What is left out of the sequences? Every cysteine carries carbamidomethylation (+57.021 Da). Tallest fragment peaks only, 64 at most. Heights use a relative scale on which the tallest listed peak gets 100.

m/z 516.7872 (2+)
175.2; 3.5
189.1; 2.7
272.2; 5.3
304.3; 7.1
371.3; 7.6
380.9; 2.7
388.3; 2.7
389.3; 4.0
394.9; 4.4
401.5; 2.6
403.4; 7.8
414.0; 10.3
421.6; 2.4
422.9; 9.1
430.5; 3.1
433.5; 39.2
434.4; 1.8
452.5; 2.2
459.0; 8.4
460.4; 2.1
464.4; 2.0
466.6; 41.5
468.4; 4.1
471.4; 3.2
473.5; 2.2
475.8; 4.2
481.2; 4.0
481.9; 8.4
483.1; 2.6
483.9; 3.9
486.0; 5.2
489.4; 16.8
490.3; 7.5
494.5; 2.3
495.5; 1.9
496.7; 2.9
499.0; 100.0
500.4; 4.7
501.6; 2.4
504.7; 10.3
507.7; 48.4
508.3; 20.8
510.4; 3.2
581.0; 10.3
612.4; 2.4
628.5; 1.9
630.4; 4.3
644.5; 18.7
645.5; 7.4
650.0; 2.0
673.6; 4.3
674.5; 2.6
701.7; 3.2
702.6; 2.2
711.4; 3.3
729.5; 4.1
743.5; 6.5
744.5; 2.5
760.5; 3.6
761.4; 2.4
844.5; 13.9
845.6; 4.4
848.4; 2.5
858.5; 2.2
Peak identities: y1+ = 175.2, y2+ = 304.3, y3+ = 403.4, y5+ = 644.5, y6+ = 743.5, y7+ = 844.5, y7++ = 422.9, b2+ = 189.1, b4+ = 389.3, b6+ = 630.4, b7+ = 729.5, b8+ = 858.5, y7-H2O++ = 414.0, b3-H2O+ = 272.2, b4-H2O+ = 371.3, b5-NH3+ = 500.4, b6-H2O+ = 612.4, b7-H2O+ = 711.4, a5+ = 489.4, p-H2O++ = 507.7, y5+ 13C = 645.5, y6+ 13C = 744.5, y7+ 13C = 845.6
Leading candidate: STTVQLVER (confidence 0.99)
Molecular formula: C43H77N13O16 | Precursor mass error: -1.2 ppm | Intensity explained: 37% | Bond coverage: 6 of 8 | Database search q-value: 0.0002 | Neutral mass: 1031.560 Da

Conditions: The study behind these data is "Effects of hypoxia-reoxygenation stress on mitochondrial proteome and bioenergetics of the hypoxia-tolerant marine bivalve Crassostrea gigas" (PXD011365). Sample species: Magallana gigas. Recorded for this sample: material: gill mitochondria; extract: phosphoprotein-enriched mitochondrial proteins. Digestion enzyme: trypsin. Fragment masses are of low resolution, good to about 0.5 m/z.